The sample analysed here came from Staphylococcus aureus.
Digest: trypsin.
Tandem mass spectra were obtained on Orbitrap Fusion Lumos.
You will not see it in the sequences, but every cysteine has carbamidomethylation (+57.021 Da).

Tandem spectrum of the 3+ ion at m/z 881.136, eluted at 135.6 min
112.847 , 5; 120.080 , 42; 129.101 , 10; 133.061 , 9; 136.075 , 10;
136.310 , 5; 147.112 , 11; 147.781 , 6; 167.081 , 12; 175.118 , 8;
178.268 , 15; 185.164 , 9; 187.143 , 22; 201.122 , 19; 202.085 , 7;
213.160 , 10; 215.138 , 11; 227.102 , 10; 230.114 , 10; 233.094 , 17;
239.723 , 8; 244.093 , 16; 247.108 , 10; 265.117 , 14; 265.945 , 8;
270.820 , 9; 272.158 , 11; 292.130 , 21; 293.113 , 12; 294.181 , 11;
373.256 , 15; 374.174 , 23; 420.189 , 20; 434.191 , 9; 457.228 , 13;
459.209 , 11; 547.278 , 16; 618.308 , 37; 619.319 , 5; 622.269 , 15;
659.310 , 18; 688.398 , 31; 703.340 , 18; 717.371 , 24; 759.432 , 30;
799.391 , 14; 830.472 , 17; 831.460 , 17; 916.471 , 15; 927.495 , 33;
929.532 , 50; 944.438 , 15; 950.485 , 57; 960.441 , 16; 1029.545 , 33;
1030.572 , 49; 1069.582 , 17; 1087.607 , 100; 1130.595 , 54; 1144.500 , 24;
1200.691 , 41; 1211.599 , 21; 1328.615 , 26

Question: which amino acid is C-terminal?
Residue: arginine (R).

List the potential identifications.
TLDEVNELDDIAIIGTGLASLDVVR (0.99)

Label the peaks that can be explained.
y1 175.12
a2 187.14
b2 215.14
internal IGT 272.16
y3 373.26
internal LDEV 457.23
b4 459.21
y6 688.40
y7 759.43
y9 929.53
y10 1030.57
y11-H2O 1069.58
y11 1087.61
b10 1144.50
y12 1200.69
b12 1328.62

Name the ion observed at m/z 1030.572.
Peak m/z 1030.572 -> y10: the last 10 residues (TGLASLDVVR), charge 1+.

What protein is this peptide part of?
Pyridine nucleotide-disulfide oxidoreductase (AS572_09940, A0AAP7YSK7), residues 183 to 207; number of other genes with the same peptide: 26.

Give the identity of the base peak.
The peak at m/z 1087.607 comes from y11, that is, the last 11 residues (GTGLASLDVVR), charge 1+.

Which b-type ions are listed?
b2, b4, b10 and b12.